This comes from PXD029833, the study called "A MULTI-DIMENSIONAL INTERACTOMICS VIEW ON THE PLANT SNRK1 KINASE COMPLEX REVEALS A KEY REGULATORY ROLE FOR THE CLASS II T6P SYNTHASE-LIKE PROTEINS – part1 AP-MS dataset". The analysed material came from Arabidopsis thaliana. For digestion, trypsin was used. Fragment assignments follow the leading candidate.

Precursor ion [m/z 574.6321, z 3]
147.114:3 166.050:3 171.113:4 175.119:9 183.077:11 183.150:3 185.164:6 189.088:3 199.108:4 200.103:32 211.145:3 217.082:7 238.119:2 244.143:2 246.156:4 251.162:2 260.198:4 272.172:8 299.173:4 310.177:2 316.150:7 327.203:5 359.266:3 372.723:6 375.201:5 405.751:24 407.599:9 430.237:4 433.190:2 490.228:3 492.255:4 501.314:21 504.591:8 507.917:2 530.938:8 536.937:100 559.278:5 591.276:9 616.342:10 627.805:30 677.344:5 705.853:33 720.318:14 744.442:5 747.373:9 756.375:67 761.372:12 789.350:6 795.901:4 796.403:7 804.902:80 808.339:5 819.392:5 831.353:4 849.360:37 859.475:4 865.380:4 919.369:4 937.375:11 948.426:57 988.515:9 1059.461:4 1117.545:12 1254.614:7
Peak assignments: PT-CO internal (171.113); y1 (175.119); a2 (183.150); DT-CO internal (189.088); PT internal (199.108); b2 (211.145); DT internal (217.082); y4++ (251.162); y2 (272.172); TKP internal (327.203); y6++ (372.723); y7++ (430.237); PTGVH internal (492.255); y4 (501.314); y13+++ (504.591); y14+++ (536.937); y9++ (559.278); y5 (616.342); y10++ (627.805); y11++ (677.344); y12++ (705.853); y6 (744.442); y13-H2O++ (747.373); y13++ (756.375); y14-H2O++ (795.901); y14-NH3++ (796.403); y14++ (804.902); y7 (859.475); y8 (988.515); y9 (1117.545); y10 (1254.614)
Putative peptide: IPTGVHEEDKDTKPR
ID confidence: 0.99
Mods: none
Error: +0.0 ppm
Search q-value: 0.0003
Precursor neutral mass: 1720.874 Da